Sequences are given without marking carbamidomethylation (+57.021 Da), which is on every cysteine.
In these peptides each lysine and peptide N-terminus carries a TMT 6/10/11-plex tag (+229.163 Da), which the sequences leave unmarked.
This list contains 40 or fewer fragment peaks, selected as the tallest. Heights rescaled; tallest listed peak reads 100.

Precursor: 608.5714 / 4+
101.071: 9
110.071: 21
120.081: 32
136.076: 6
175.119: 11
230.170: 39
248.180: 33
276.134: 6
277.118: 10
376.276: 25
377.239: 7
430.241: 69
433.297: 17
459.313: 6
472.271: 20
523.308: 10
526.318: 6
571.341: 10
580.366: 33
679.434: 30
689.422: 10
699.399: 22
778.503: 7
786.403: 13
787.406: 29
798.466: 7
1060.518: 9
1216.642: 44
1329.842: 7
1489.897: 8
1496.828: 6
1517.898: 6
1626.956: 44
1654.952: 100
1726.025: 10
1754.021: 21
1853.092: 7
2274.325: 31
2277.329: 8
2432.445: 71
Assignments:
* 376.276 = y1+
* 523.308 = y2+
* 472.271 = b2+
* 571.341 = b3+
* 699.399 = b4+
* 798.466 = b5+
* 459.313 = y2-CH4SO+
* 101.071 = imm(Q)
* 120.081 = imm(F)
* 230.170 = intact tag
Rank 1: QNVQVFEFQLTSEEM[+15.9949]K (0.90)
Mods: oxidation on M15; Formula: C102[13C]8H173N23[15N]2O34S; Precursor error: +2.4 ppm; Measured neutral mass: 2430.256 Da; Order not fixed by the main ion series: Q1-N2, F6-E14

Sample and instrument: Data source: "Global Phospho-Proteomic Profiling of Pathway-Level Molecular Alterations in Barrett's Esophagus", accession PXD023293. Species of origin: Homo sapiens. Sample details: material: esophageal biopsy; multiplexed: Barrett's esophagus, paired adjacent normal and non-Barrett's control biopsies. The enzyme used for digestion was trypsin. Instrument for these spectra: Q Exactive HF-X. Where isotope peaks gave a fragment's charge, it was converted to its singly charged m/z.